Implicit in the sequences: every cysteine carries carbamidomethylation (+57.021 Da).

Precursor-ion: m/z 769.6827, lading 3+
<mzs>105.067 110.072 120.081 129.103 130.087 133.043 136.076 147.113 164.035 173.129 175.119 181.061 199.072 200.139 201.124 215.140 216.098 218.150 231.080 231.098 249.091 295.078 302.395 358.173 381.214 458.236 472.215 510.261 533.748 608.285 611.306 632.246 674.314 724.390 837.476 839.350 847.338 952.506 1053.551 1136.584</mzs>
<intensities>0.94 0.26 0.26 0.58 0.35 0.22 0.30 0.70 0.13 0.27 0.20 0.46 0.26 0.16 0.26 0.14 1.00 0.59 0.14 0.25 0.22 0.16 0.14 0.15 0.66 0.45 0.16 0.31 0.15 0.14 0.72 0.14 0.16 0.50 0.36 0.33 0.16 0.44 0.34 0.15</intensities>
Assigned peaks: 147.11 y1 +K; 218.15 y2 +A; 381.21 y3 +Y; 510.26 y4 +E; 611.31 y5 +T; 724.39 y6 +L; 837.48 y7 +L; 952.51 y8 +D; 1053.55 y9 +T; 674.31 y11++ +M(ox)M(ox); 216.10 b2 +SQ; 458.24 b3 +K(gg); 847.34 b6 +DNC; 129.10 y1-H2O; 130.09 y1-NH3; 200.14 y2-H2O; 201.12 y2-NH3; 1136.58 y10-CH4SO; 199.07 b2-NH3; 215.14 internal LT; 231.08 internal M(ox)T-H2O; 231.10 internal TE; 249.09 internal M(ox)T; 295.08 internal M(ox)M(ox); 358.17 internal K(gg)D; 472.22 internal K(gg)DN; 632.25 internal K(gg)DNC; 133.04 immonium C(cam); 136.08 immonium Y
Peptide: SQK(gg)DNCLM(ox)M(ox)TDLLTEYAK
Posterior probability: 99%
Next best: none found
Formula: C94H155N25O36S3; Calculated mass: 2306.0229 Da; Precursor mass error: +1.5 ppm; Intensity explained: 75%; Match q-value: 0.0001; Organism: Homo sapiens; Measured neutral mass: 2306.026 Da; Order not fixed by the main ion series: S1-Q2, D4-C6

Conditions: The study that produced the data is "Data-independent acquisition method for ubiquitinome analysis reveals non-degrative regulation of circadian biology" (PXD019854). Sampled organism(s): Homo sapiens. Conditions of this sample: strain: U2OS; material: cells; treatment: MG132 (proteasome inhibitor); dose: 10 µM; time: 4 h; medium: DMEM with 10% fetal bovine serum; extract: diGly (K-ε-GG) antibody enrichment; fraction: pool P1. Proteins were cut into peptides with trypsin. MS2 spectra: HCD, acquired on Q Exactive.